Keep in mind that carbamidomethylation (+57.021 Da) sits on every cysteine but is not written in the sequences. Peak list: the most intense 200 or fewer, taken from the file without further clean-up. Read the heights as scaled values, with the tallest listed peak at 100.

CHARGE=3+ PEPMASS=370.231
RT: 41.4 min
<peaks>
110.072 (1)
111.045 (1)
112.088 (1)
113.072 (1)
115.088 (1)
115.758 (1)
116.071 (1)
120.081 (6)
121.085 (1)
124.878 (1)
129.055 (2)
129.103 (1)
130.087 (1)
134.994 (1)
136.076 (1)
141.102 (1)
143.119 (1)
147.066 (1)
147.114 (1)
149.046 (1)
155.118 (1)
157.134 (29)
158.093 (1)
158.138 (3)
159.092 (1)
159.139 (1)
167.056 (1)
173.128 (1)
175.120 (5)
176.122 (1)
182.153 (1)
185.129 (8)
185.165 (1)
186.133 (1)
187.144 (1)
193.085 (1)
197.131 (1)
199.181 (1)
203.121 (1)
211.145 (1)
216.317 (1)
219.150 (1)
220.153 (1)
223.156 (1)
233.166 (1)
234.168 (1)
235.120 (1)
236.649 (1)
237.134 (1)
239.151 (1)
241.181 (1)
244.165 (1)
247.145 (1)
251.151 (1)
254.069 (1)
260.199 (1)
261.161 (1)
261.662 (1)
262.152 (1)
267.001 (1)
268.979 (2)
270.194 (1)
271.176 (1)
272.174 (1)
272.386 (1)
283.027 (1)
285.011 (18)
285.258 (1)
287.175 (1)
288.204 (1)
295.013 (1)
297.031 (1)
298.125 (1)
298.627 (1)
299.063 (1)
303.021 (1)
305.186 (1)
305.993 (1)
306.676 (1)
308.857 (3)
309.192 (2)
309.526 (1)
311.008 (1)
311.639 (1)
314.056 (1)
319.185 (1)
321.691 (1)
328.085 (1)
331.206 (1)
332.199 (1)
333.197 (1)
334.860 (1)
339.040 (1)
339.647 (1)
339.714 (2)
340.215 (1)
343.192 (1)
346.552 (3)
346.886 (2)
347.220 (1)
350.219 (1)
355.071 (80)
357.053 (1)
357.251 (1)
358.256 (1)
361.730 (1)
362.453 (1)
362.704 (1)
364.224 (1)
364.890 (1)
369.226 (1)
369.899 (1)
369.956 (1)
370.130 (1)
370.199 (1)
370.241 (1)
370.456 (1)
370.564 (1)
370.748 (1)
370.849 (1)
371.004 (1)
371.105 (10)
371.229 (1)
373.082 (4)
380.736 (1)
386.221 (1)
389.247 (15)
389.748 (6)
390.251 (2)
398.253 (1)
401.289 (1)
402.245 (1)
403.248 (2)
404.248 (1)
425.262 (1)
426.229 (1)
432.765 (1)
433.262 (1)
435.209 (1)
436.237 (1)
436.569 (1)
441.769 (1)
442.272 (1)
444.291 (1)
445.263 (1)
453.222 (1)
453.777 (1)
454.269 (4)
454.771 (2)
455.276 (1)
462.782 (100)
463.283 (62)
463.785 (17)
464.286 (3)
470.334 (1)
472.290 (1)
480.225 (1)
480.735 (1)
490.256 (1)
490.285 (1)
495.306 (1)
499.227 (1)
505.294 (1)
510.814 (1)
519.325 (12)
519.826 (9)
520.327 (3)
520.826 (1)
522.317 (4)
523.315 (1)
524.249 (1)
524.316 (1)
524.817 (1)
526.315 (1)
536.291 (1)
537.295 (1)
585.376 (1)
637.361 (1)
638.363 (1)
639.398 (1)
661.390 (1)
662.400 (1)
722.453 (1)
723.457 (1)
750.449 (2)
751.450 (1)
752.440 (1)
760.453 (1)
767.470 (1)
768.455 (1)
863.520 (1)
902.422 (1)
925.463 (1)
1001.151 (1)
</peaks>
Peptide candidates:
1. ALFVRPHIR (prob. 0.99)
Modified residues: none
Intensity explained: 67%
Bonds covered: 8 of 8
Protein: Cytoplasmic dynein 1 heavy chain 1 (DYNC1H1, Q14204)
Labelled peaks: 110.072 immonium H, 112.088 immonium R-NH3, 120.081 immonium F, 121.085 immonium F M+1, 157.134 a2, 158.093 y1-NH3, 158.138 a2 M+1, 159.139 a2 M+2, 175.120 y1, 176.122 y1 M+1, 185.129 b2, 186.133 b2 M+1, 219.150 internal FV-CO, 220.153 internal FV-CO M+1, 223.156 internal HI-CO, 233.166 internal LF-CO, 234.168 internal LF-CO M+1, 235.120 internal PH, 247.145 internal FV, 251.151 internal HI, 261.161 internal LF, 270.194 y2-H2O, 271.176 y2-NH3, 288.204 y2, 308.857 y7(3+), 309.192 y7(3+) M+1, 309.526 y7(3+) M+2, 332.199 b3, 339.714 y5(2+), 340.215 y5(2+) M+1, 346.552 y8(3+), 346.886 y8(3+) M+1, 347.220 y8(3+) M+2, 364.224 precursor-H2O(3+), 380.736 y6-NH3(2+), 389.247 y6(2+), 389.748 y6(2+) M+1, 390.251 y6(2+) M+2, 403.248 internal FVR, 404.248 internal FVR M+1, 425.262 y3, 454.269 y7-NH3(2+), 454.771 y7-NH3(2+) M+1, 455.276 y7-NH3(2+) M+2, 462.782 y7(2+), 463.283 y7(2+) M+1, 463.785 y7(2+) M+2, 464.286 y7(2+) M+3, 505.294 y4-NH3, 510.814 y8-NH3(2+), 519.325 y8(2+), 519.826 y8(2+) M+1, 520.327 y8(2+) M+2, 520.826 y8(2+) M+3, 522.317 y4, 523.315 y4 M+1, 524.316 y4 M+2, 661.390 y5-NH3

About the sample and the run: The sample derives from Homo sapiens. Fragmentation by HCD.